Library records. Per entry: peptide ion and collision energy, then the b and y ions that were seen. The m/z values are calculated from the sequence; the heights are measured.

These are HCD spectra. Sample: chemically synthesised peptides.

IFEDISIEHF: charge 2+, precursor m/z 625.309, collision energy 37
166.086(120) (y1)
261.160(260) (b2)
303.145(999) (y2)
390.202(20) (b3)
432.188(300) (y3)
505.229(70) (b4)
545.272(100) (y4)
632.304(250) (y5)
745.388(130) (y6)
860.415(160) (y7)
989.457(170) (y8)
1136.526(100) (y9)

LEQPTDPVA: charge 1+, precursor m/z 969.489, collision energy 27
243.134(100) (b2)
286.176(260) (y3)
371.193(450) (b3)
401.203(110) (y4)
468.245(20) (b4)
569.293(30) (b5)
599.304(999) (y6)
684.320(390) (b6)
727.362(180) (y7)
781.373(30) (b7)
880.441(170) (b8)

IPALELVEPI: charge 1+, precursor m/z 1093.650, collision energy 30
211.144(50) (b2)
229.155(90) (y2)
282.181(310) (b3)
395.265(100) (b4)
524.308(999) (b5)
637.392(430) (b6)
736.460(210) (b7)
865.503(220) (b8)

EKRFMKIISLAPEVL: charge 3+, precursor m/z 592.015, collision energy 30
132.102(729) (y1)
231.170(360) (y2)
414.246(30) (b3)
457.266(80) (y4)
467.271(30) (b7++)
528.303(10) (y5)
567.329(40) (b9++)
623.871(140) (b10++)
659.389(809) (b11++)
692.355(30) (b5)
707.916(110) (b12++)
728.419(20) (y7)
758.950(110) (y13++)
772.437(999) (b13++)
820.450(30) (b6)
821.971(240) (b14++)
841.503(90) (y8)
933.534(40) (b7)
1046.618(50) (b8)
1246.734(30) (b10)
1317.771(110) (b11)

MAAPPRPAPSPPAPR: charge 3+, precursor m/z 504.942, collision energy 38
175.119(80) (y1)
203.085(440) (b2)
220.634(20) (y4++)
269.161(130) (y5++)
272.172(70) (y2)
274.122(110) (b3)
361.203(20) (y7++)
440.262(330) (y4)
523.299(70) (y10++)
537.314(220) (y5)
571.825(330) (y11++)
620.352(999) (y12++)
624.346(50) (y6)
655.870(739) (y13++)
691.389(709) (y14++)
721.399(80) (y7)
792.419(40) (b8)
889.489(360) (y9)
976.503(20) (b10)

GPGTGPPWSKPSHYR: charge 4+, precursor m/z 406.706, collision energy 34
155.081(240) (b2)
175.119(160) (y1)
212.103(50) (b3)
313.151(130) (b4)
330.167(130) (y5++)
338.182(80) (y2)
370.172(180) (b5)
386.533(60) (y9+++)
394.214(60) (y6++)
418.884(90) (y10+++)
437.730(60) (y7++)
467.225(20) (b6)
475.241(60) (y3)
530.770(130) (y8++)
531.772(30) (b11++)
562.273(100) (y4)
579.296(280) (y9++)
627.823(70) (y10++)
656.333(30) (y11++)
659.326(999) (y5)
787.421(100) (y6)
874.453(370) (y7)
1060.532(80) (y8)
1157.585(70) (y9)